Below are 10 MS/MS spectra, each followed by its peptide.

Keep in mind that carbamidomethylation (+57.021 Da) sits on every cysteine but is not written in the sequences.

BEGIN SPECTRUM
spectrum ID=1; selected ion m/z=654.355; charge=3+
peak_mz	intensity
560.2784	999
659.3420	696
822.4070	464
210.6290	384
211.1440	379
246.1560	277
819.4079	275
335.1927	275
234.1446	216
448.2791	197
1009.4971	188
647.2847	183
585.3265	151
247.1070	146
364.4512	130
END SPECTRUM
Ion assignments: b_2 (211.1440), y_2 (234.1446), y_3 (335.1927), y_4 (448.2791), y_5 (585.3265), y_14^2 (819.4079), y_8 (1009.4971)
ID: IPLSADQVKNFYHITSK
Confidence in the match: 90%
Monoisotopic mass: 1960.0418 Da

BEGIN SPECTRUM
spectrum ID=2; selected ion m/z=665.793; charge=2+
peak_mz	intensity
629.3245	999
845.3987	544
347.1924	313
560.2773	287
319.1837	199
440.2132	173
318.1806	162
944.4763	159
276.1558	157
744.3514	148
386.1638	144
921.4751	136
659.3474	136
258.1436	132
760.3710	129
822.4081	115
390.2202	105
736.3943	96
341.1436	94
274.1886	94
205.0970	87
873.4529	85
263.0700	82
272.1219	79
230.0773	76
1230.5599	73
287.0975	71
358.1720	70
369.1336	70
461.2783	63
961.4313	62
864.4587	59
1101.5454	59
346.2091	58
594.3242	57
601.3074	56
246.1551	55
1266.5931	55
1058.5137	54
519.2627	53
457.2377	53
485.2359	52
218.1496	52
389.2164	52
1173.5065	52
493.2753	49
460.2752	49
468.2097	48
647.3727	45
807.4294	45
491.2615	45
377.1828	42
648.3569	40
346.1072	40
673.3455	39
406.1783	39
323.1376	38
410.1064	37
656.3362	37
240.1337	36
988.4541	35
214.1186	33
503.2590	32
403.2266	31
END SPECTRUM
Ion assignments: y_2 (218.1496), b_2 (263.0700), b_3-CH4SO (346.1072), y_4 (346.2091), b_3 (410.1064), y_5 (493.2753), y_6 (594.3242), y_8 (736.3943), y_9 (807.4294), y_10 (864.4587), y_11 (921.4751)
ID: M(+15.99)DM(+15.99)GGAAATFGAAK
Confidence in the match: 90%
Monoisotopic mass: 1329.5693 Da

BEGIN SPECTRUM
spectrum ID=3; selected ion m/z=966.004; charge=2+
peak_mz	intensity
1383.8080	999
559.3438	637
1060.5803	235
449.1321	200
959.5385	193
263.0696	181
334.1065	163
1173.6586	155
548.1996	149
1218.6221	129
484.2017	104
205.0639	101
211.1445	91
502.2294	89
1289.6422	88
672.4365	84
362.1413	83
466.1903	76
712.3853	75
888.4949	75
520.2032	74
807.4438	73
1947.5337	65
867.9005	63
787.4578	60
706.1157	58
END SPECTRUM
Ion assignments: internal M(+15.99)G (205.0639), internal PI (211.1445), internal DM(+15.99) (263.0696), internal M(+15.99)GE (334.1065), b_3 (362.1413), internal DM(+15.99)GE (449.1321), b_5-CH4SO (484.2017), a_5 (520.2032), b_5 (548.1996), y_5 (559.3438), y_6 (672.4365), y_7 (787.4578), y_8 (888.4949), y_9 (959.5385), y_10 (1060.5803), y_11 (1173.6586), y_13 (1383.8080)
ID: VDM(+15.99)GEPILTATDIPTTLK
Confidence in the match: 99%
Monoisotopic mass: 1929.9969 Da

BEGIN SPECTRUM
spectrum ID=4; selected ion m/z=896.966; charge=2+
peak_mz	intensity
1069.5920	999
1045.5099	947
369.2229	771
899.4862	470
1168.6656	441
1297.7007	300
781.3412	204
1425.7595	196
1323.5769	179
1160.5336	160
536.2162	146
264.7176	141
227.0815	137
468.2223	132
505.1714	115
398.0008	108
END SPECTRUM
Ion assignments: y_3 (369.2229), b_8 (781.3412), y_8 (899.4862), y_10 (1069.5920), y_11 (1168.6656), y_12 (1297.7007), y_14 (1425.7595)
ID: YGFGAEVGISTQTLPPR
Confidence in the match: 90%
Monoisotopic mass: 1791.9155 Da

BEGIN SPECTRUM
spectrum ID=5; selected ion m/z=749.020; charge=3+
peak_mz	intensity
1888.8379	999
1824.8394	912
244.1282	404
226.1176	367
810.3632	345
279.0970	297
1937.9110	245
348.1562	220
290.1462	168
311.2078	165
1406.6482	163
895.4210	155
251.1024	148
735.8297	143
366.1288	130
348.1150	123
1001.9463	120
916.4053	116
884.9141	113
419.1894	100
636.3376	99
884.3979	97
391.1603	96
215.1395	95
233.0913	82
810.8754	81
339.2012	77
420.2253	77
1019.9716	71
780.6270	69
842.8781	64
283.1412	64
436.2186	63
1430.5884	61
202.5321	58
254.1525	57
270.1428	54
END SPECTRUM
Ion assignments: internal TL (215.1395), b_3-H2O (226.1176), b_3 (244.1282), internal DY-CO (251.1024), internal DY (279.0970), y_2 (290.1462), b_4-H2O (339.2012), y_3 (419.1894), y_11^2 (735.8297), y_6 (810.3632), y_13-CH4SO^2 (810.8754), y_13^2 (842.8781), y_14^2 (916.4053), y_11-CH4SO (1406.6482), y_15-CH4SO (1824.8394), y_15 (1888.8379), b_17-H2O (1937.9110)
ID: AATLGFVDLM(+15.99)REDYVEEDR
Confidence in the match: 90%
Monoisotopic mass: 2244.0369 Da

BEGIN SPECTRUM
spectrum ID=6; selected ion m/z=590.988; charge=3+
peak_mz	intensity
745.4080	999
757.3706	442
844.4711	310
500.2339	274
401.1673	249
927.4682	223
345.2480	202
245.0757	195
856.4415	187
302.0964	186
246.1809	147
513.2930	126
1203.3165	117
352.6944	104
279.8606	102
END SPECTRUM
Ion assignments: internal ED (245.0757), y_2 (246.1809), internal GDE (302.0964), y_3 (345.2480), internal VGDE (401.1673), b_5 (513.2930), y_7 (745.4080), b_7 (757.3706), y_8 (844.4711), b_8 (856.4415), b_9 (927.4682)
ID: VGKVEDEVAVGDEVVVK
Confidence in the match: 90%
Monoisotopic mass: 1769.9411 Da

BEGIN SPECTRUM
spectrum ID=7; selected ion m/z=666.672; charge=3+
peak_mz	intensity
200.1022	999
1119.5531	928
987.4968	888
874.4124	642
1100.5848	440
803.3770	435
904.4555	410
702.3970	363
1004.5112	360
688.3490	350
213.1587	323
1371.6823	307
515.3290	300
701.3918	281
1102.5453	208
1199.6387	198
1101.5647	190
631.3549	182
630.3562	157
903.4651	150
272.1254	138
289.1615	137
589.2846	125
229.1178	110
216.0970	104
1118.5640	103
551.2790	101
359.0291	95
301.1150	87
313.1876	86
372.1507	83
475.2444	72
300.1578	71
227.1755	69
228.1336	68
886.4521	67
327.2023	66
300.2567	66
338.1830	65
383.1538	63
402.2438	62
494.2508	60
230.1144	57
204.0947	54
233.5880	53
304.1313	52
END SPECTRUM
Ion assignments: b_2 (200.1022), internal VI (213.1587), internal IL (227.1755), internal LD (229.1178), internal GDV (272.1254), internal QGD (301.1150), b_3 (313.1876), y_2 (338.1830), internal DAQG (372.1507), y_3 (475.2444), y_8^2 (494.2508), y_4 (589.2846), y_5 (688.3490), y_6 (803.3770), y_7 (874.4124), y_8 (987.4968), y_9 (1100.5848), y_10 (1199.6387), y_12 (1371.6823)
ID: AQLDAQGDVILADVNHYR
Confidence in the match: 99%
Monoisotopic mass: 1996.9967 Da

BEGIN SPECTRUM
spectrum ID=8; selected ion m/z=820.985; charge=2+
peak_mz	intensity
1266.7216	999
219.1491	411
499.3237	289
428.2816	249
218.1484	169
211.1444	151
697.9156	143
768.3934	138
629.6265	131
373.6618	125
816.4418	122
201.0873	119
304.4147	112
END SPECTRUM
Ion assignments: internal PL (211.1444), y_2 (218.1484), a_2 (219.1491), y_4 (428.2816), y_5 (499.3237), y_13^2 (697.9156), y_12 (1266.7216)
ID: FVKPLDSELIAPLAK
Confidence in the match: 90%
Monoisotopic mass: 1639.9549 Da

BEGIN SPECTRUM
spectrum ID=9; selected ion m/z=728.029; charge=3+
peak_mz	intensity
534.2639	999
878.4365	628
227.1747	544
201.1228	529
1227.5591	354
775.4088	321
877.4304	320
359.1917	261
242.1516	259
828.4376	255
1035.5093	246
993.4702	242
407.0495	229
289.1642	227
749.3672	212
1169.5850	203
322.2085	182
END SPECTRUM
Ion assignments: b_2 (201.1228), b_4 (359.1917), y_4 (534.2639), y_6 (775.4088)
ID: SLASISTPDSSTIM(+15.99)IQPFDR
Confidence in the match: 90%
Monoisotopic mass: 2181.0623 Da

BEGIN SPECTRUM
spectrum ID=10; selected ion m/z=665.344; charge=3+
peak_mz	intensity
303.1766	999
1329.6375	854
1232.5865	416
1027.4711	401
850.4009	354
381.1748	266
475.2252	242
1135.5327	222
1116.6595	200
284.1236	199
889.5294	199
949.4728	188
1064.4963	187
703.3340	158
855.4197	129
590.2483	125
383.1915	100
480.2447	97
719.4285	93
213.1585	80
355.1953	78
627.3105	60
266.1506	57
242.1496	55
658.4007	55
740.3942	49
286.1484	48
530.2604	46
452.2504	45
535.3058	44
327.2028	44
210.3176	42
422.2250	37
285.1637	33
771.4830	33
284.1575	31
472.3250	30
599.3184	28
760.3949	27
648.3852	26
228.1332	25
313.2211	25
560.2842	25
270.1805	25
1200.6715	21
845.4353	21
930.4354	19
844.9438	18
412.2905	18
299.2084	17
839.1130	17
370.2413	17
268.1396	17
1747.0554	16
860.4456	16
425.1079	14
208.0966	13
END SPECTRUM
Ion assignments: b_2 (242.1496), y_4 (472.3250), y_5 (658.4007), y_6 (771.4830), y_10 (1200.6715)
ID: LQSM(+15.99)GFNGEDKLWLLAR
Confidence in the match: 90%
Monoisotopic mass: 1993.0091 Da

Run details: Species listed for the study: Synechococcus sp. and Picosynechococcus sp. PCC 7002. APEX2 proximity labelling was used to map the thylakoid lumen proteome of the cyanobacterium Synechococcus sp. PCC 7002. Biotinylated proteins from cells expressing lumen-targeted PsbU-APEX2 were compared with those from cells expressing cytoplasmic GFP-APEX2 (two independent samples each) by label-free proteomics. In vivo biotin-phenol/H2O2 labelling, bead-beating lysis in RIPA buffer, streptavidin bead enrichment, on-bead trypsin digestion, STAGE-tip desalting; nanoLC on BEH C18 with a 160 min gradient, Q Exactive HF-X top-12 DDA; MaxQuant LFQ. The protease here was trypsin. Analysis was carried out on Q Exactive HF-X. The peak lists were processed by MaxQuant, which moves fragments of known charge to their 1+ m/z.